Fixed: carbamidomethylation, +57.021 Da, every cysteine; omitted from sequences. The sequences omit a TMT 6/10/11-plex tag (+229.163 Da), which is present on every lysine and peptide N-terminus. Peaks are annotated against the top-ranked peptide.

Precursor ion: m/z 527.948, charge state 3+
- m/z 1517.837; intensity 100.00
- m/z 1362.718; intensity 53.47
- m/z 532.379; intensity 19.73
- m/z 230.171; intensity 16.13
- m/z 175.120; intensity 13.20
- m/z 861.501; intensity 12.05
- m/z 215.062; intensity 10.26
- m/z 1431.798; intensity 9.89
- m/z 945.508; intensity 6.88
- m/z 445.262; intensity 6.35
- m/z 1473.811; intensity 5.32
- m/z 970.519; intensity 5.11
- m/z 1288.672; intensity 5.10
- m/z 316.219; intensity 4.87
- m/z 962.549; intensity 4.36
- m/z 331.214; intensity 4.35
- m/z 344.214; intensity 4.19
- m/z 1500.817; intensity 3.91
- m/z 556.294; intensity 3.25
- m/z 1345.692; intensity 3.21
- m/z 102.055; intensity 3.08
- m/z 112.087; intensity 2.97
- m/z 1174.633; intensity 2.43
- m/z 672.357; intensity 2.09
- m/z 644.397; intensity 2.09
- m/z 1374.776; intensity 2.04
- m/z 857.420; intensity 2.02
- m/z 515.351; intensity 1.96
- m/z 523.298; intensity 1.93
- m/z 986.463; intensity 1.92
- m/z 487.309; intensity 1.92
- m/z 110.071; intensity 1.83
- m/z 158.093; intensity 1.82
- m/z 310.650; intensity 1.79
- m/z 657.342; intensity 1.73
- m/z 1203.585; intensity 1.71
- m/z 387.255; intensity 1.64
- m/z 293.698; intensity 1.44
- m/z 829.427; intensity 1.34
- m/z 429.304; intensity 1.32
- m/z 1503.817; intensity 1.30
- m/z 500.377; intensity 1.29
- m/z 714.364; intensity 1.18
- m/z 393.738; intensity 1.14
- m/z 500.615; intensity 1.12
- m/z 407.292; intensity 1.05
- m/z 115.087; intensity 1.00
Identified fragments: 102.06 -> Imm-E; 112.09 -> Imm-R-NH3; 158.09 -> y1-NH3+; 175.12 -> y1+; 230.17 -> tag ion; 316.22 -> a1+; 331.21 -> y3++; 344.21 -> b1+; 445.26 -> a2+; 515.35 -> y2-NH3+; 532.38 -> y2+; 556.29 -> b3-CH4SO+; 644.40 -> y3-NH3+; 657.34 -> b4-CH4SO+; 857.42 -> b6-CH4SO+; 861.50 -> y5+; 962.55 -> y6+; 986.46 -> b7-CH4SO+; 1174.63 -> y8-CH4SO+
First choice: NEM[Oxidation]TAEEKR
Match confidence: very strong
Alternative assignments: none close
Elemental formula: C59[13C]8H114N16[15N]2O23S | Monoisotopic mass: 1580.8234 Da | Intensity explained: 32% | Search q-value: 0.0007 | Source protein: FACT complex subunit SPT16 (SUPT16H, Q9Y5B9) | Precursor neutral mass: 1580.822 Da

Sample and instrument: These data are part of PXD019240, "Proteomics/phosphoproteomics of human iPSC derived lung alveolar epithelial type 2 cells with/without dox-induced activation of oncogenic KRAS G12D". Sample from Homo sapiens. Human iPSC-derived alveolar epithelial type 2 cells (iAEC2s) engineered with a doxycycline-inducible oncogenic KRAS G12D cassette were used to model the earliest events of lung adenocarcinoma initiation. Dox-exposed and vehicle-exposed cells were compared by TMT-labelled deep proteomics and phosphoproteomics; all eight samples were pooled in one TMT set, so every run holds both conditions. Experimental condition: strain: iPSC line with NKX2-1 GFP and SFTPC tdTomato reporters; material: iPSC-derived alveolar epithelial type 2 cells; genotype: doxycycline-inducible KRAS G12D in AAVS1; extract: whole proteome; tmt mix: doxycycline vs vehicle. Proteolysis: trypsin. Instrument used: Q Exactive HF-X. The software merged each recognised isotope cluster into one peak at charge 1.